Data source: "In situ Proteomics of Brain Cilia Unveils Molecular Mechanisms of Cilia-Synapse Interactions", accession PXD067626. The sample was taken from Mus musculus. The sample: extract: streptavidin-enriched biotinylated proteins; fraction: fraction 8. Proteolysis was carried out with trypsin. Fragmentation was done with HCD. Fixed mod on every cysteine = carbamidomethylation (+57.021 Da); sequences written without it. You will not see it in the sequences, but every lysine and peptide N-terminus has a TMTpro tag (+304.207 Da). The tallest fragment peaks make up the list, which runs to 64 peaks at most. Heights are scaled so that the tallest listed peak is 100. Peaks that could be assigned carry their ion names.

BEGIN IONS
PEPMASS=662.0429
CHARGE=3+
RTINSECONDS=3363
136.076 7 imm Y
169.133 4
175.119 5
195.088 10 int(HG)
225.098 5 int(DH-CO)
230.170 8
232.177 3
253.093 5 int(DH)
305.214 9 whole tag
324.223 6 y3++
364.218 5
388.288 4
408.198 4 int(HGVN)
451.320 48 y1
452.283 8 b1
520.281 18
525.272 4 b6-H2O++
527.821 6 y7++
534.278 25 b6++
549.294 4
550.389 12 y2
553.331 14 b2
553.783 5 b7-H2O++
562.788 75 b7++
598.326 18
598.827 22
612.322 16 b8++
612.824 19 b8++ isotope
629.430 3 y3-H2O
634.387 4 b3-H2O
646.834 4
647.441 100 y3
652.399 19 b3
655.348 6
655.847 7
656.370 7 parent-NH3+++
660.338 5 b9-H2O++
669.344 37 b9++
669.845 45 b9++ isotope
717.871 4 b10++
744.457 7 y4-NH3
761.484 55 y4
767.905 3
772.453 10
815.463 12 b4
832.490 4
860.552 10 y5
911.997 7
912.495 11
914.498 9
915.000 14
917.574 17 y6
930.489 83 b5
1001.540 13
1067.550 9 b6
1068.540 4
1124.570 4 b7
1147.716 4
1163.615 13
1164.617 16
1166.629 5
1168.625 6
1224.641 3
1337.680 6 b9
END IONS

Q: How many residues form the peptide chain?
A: Length: 12 residues.

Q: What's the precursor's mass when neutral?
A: Evaluating 3 × (m/z − 1.00728) gives 1983.107 Da.

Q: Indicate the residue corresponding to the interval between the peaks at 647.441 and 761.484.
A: gap=114.043; residue=asparagine (N); residue mass=114.043

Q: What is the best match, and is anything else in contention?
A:
1) FTVYDHGVNPVK (99%)